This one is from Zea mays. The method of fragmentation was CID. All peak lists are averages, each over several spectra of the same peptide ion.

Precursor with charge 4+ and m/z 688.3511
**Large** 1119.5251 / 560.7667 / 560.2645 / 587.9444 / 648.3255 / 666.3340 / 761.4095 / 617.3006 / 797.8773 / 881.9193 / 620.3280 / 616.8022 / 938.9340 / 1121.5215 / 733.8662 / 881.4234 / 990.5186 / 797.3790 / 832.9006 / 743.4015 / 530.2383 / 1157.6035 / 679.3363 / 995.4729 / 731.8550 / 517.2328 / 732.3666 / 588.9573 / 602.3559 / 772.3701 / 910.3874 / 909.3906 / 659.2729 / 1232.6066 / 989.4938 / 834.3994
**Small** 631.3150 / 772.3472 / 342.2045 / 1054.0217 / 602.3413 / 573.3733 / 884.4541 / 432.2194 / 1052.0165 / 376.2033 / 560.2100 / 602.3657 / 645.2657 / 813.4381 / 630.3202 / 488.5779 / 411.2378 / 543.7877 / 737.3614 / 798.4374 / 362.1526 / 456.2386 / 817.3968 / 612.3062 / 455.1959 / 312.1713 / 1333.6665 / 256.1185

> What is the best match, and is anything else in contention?
1. SSVFGGIILDPAMMVLPIDDHMVHR (prob. 0.99)

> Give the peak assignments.
312.17 [y2]; 362.15 [MMV internal]; 411.24 [y3]; 455.20 [y7++]; 517.23 [b6-H2O]; 530.24 [PAMMV internal]; 560.26 [y9++]; 560.77 [y9++ 13C]; 587.94 [y15+++]; 616.80 [y10++]; 617.30 [y10++ 13C]; 620.33 [a7]; 630.32 [b7-H2O]; 648.33 [b7]; 666.33 [y11++]; 679.34 [y5]; 731.86 [y12++]; 732.37 [y12++ 13C]; 743.40 [b8-H2O]; 761.41 [b8]; 797.38 [y13++]; 797.88 [y13++ 13C]; 832.90 [y14++]; 881.42 [y15++]; 881.92 [y15++ 13C]; 909.39 [y7]; 910.39 [y7 13C]; 938.93 [y16++]; 995.47 [y17++]; 1052.02 [y18++]; 1119.53 [y9]; 1157.60 [b12]; 1232.61 [y10]

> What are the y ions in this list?
y2, y3, y5, y7, y9, y10, y11, y12, y13, y14, y15, y16, y17 and y18.

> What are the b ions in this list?
b7, b8 and b12.

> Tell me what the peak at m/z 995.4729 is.
The peak at m/z 995.4729 is y17++: the last 17 residues (LDPAMMVLPIDDHMVHR), charge 2+.